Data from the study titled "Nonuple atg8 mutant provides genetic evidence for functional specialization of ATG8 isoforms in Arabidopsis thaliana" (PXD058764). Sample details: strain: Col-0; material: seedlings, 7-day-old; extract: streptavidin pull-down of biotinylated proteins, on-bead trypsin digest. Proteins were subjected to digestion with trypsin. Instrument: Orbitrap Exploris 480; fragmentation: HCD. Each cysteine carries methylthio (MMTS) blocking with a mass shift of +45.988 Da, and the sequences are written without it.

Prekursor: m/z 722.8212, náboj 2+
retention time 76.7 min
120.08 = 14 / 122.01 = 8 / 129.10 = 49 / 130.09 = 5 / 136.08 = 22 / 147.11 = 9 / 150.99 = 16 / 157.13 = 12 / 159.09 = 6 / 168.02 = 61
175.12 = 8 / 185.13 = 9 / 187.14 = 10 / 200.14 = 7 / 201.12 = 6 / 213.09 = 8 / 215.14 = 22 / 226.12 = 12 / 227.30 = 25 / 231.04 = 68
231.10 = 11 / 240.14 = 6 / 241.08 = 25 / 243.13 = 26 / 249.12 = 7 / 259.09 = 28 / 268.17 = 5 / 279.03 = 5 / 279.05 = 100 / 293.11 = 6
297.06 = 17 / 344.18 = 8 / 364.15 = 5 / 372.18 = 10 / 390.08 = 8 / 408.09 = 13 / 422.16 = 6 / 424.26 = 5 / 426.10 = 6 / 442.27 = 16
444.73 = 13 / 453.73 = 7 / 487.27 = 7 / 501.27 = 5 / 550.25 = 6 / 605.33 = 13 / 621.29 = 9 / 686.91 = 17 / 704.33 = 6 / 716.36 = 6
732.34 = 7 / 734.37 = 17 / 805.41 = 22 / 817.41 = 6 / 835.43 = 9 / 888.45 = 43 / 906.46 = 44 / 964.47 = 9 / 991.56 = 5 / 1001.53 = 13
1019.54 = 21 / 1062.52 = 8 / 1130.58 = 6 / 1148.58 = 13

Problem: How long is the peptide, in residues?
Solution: Length: 12 residues.

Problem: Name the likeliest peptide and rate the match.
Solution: LAKEYEATLEEC
Posterior probability: 99%

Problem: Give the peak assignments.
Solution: 168.02: y1, 297.06: y2, 426.10: y3, 185.13: b2, 442.27: b4, 605.33: b5, 734.37: b6, 805.41: b7, 906.46: b8, 453.73: b8++, 1019.54: b9, 1148.58: b10, 279.05: y2-H2O, 408.09: y3-H2O, 424.26: b4-H2O, 716.36: b6-H2O, 888.45: b8-H2O, 444.73: b8-H2O++, 1001.53: b9-H2O, 501.27: b9-H2O++, 1130.58: b10-H2O, 157.13: a2, 187.14: int TL-CO, 200.14: int AK, 215.14: int TL, 231.10: int EE-CO, 241.08: int EE-H2O, 243.13: int LE, 259.09: int EE, 293.11: int EY, 344.18: int TLE, 364.15: int YEA, 372.18: int LEE, 422.16: int EYE, 550.25: int KEYE, 136.08: Imm-Y

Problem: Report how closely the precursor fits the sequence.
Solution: +1.2 ppm, based on a calculated m/z of 722.8204.

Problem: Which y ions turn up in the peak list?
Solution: y1, y2 and y3.

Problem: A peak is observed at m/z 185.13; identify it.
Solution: m/z 185.13 is due to b2, that is, the first 2 residues (LA), charge 1+.

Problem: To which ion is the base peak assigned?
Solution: The signal at m/z 279.05 is annotated y2-H2O: the last 2 residues (EC), charge 1+ after loss of water.